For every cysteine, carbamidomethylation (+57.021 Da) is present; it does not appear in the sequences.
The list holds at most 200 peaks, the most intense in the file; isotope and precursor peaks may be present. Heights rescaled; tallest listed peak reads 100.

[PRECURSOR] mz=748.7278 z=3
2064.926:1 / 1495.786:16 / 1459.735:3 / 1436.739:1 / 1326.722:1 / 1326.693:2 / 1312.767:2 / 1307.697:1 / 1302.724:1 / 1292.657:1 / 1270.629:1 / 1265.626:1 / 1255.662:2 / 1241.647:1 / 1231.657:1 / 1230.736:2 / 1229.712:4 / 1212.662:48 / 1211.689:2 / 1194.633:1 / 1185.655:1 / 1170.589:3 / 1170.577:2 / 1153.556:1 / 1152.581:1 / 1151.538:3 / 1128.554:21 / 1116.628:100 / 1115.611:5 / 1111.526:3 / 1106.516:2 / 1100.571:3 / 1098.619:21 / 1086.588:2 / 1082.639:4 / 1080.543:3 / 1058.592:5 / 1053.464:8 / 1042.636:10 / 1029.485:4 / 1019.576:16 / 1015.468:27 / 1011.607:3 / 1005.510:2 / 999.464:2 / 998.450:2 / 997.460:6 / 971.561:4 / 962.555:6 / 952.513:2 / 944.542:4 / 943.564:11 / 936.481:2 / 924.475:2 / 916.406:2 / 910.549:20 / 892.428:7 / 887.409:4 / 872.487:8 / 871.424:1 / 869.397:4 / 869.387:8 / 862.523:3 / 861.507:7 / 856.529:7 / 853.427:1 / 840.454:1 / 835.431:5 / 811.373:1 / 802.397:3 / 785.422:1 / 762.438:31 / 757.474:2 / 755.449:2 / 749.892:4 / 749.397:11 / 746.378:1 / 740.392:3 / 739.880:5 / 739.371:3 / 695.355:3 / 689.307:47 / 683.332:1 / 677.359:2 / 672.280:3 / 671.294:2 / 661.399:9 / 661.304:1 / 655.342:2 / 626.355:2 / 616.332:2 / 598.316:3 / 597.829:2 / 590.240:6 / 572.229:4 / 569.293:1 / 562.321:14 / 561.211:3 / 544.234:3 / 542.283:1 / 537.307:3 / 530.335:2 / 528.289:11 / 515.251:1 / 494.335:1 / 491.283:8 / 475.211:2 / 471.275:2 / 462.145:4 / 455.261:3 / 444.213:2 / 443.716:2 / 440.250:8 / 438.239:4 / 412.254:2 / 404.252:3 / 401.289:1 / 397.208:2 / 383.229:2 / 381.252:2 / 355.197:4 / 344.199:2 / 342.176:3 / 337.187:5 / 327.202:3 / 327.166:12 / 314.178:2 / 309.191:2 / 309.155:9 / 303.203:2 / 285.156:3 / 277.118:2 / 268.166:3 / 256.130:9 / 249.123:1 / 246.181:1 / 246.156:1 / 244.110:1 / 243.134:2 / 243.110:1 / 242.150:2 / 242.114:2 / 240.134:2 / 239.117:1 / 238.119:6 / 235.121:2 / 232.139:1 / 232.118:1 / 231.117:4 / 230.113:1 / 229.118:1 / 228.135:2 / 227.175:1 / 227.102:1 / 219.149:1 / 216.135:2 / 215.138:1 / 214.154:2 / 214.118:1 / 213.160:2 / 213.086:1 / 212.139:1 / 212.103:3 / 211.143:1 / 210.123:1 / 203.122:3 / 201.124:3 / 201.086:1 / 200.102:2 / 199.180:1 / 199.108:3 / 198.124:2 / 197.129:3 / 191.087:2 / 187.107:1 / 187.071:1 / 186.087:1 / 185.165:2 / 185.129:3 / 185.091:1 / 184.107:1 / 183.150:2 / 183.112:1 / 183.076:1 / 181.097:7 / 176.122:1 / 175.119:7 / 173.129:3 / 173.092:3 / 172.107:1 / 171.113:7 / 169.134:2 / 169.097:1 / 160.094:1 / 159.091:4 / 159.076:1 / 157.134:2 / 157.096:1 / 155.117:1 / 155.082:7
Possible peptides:
1) KCWDVPTQLPGTVTVASTGVK 0.99
PTMs: only the fixed ones
Elemental formula: C99H162N26O31S
Calculated monoisotopic mass: 2243.1620 Da
Mass error: -0.2 ppm
Share of listed intensity explained: 52%
Bonds covered: 15 of 20
Protein match: Thermophilic serine proteinase (SRIMR7_31970, A0ABY3Z8Z8)
Location: 367-387
Species: Streptomyces rimosus
Assignments: y2 = 246.181, y3 = 303.203, y4 = 404.252, y5 = 491.283, y6 = 562.321, y8 = 762.438, y9 = 861.507, y10 = 962.555, y11 = 1019.576, y12 = 1116.628, y13 = 1229.712, b3 = 475.211, b4 = 590.240, b5 = 689.307, b7 = 887.409, b7++ = 444.213, b8 = 1015.468, b9 = 1128.554, y10-H2O = 944.542, y12-H2O = 1098.619, b4-H2O = 572.229, b5-H2O = 671.294, b5-NH3 = 672.280, b7-H2O = 869.397, b8-H2O = 997.460, b8-NH3 = 998.450, b9-NH3 = 1111.526, b12-H2O++ = 683.332, PG internal = 155.082, GV internal = 157.096, GT internal = 159.076, VP-CO internal = 169.134, VA internal = 171.113, TV-CO internal = 173.129, PT-H2O internal = 181.097, TV-H2O internal = 183.112, LP-CO internal = 183.150, VP internal = 197.129, PT internal = 199.108, TV internal = 201.124, LP internal = 211.143, TQ-H2O internal = 212.103, QL-CO internal = 214.154, TQ internal = 230.113, PGT-H2O internal = 238.119, QL internal = 242.150, PGT internal = 256.130, LPG internal = 268.166, PTQ-H2O internal = 309.155, PTQ internal = 327.166, PGTV internal = 355.197, PTQL internal = 440.250, CWD internal = 462.145, PTQLP internal = 537.307, CWDV internal = 561.211, immonium W = 159.091, immonium W 13C = 160.094

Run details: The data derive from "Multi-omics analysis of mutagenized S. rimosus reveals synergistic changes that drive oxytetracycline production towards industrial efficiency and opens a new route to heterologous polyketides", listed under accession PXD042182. The origin of the sample is Streptomyces rimosus subsp. rimosus. Recorded for this sample: material: cells. The sample was digested using trypsin. Note that the instrument was Q Exactive HF. Fragment m/z values are singly charged equivalents where a charge could be assigned, and as recorded otherwise.